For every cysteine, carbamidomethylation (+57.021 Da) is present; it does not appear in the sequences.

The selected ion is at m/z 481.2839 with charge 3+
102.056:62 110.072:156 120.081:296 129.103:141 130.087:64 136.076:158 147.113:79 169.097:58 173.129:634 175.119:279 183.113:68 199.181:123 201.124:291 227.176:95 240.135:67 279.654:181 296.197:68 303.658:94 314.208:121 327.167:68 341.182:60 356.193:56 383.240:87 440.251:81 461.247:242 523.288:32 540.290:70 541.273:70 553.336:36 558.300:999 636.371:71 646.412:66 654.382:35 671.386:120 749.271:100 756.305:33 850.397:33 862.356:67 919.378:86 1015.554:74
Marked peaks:
175.119,y1
461.247,y4
558.300,y5
279.654,y5++
671.386,y6
1015.554,y10
201.124,b2
314.208,b3
540.290,y5-H2O
541.273,y5-NH3
183.113,b2-H2O
296.197,b3-H2O
553.336,b6-H2O
654.382,b7-H2O
173.129,a2
199.181,int IL-CO
227.176,int IL
Sequences that fit:
1. SILLSGTVLPSAQR: 0.80
2. SIILSGTVLPSAQR: 0.20
Mass alone cannot separate the I and L versions.
Observed mass: 1440.830 Da

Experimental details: The sample: material: SDS-PAGE gel band of immunoprecipitate; treatment: immunoprecipitation with monoclonal antibody; extract: antibody pull-down, in-gel digest. The digestion used trypsin. The experiment used HCD for fragmentation.